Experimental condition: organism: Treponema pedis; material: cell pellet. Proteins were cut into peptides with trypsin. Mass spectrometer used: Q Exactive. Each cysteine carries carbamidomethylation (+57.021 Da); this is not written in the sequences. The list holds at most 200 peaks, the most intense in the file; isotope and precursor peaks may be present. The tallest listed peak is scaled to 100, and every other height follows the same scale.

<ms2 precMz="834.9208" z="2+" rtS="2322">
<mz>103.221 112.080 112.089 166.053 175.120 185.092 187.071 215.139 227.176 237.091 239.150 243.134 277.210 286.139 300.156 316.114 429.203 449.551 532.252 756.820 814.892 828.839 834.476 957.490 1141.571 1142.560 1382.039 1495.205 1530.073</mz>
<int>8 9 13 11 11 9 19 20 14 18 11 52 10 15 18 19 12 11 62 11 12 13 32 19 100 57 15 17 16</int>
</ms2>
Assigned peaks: internal PS (185.092), internal EG (187.071), a(2) (215.139), b(2) (243.134), internal GEV (286.139), b(3) (300.156), internal EGE (316.114), b(4) (429.203), y(5) (532.252), y(9) (957.490), y(11) (1141.571)
Best hit: LEGEVPSPINTPAGCK
How sure: 90%
Next best: none found
Modified residues: only the fixed ones; Formula: C71H117N19O25S; Intensity explained: 54%; Backbone bonds with an ion: 6 of 15; Protein: Oligopeptide ABC transporter ATPase (ykfD, S5ZPN4); Position in protein: 272-287; Stretches of unproven order: L1-E2, P6-S7, P8-T11, P12-K16